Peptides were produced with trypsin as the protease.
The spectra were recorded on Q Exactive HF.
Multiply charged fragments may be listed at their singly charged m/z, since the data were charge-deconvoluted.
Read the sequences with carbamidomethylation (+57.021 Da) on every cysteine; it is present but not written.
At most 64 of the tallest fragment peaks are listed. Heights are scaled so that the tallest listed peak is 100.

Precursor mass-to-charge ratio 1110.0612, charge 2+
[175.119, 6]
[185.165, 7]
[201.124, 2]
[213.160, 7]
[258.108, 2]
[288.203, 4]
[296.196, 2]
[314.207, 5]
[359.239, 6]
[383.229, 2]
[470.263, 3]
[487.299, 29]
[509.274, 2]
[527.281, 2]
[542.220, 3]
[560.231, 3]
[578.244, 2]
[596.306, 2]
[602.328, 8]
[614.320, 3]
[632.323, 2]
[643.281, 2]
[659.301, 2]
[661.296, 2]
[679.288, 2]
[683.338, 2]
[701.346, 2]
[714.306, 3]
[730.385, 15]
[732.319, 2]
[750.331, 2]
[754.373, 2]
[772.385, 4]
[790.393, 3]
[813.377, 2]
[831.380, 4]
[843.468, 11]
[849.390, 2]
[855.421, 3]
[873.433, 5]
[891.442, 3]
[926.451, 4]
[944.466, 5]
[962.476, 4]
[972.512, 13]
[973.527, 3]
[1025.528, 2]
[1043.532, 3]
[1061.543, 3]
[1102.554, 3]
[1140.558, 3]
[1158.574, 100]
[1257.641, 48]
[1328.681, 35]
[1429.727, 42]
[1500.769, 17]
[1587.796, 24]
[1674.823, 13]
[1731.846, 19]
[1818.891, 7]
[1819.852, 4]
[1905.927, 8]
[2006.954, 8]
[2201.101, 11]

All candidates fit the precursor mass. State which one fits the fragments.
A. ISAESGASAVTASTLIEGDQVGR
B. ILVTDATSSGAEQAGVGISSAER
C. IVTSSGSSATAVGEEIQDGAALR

The peptide is IVTSSGSSATAVGEEIQDGAALR (C).

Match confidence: almost certain
Fragment matches: {"y1": 175.12, "a2": 185.17, "int(VT)": 201.12, "b2": 213.16, "y2": 288.20, "b3-H2O": 296.20, "b3": 314.21, "y3": 359.24, "b4-H2O": 383.23, "b5-H2O": 470.26, "y5": 487.30, "b6-H2O": 527.28, "y6": 602.33, "b7-H2O": 614.32, "b7": 632.32, "b8-H2O": 701.35, "y7": 730.39, "b9-H2O": 772.39, "b9": 790.39, "y8": 843.47, "b10-H2O": 873.43, "b10": 891.44, "b11-H2O": 944.47, "b11": 962.48, "y9": 972.51, "b12-H2O": 1043.53, "b12": 1061.54, "y11-H2O": 1140.56, "y11": 1158.57, "y12": 1257.64, "y13": 1328.68, "y14": 1429.73, "y15": 1500.77, "y16": 1587.80, "y17": 1674.82, "y18": 1731.85, "y19": 1818.89, "y20": 1905.93, "y21": 2006.95}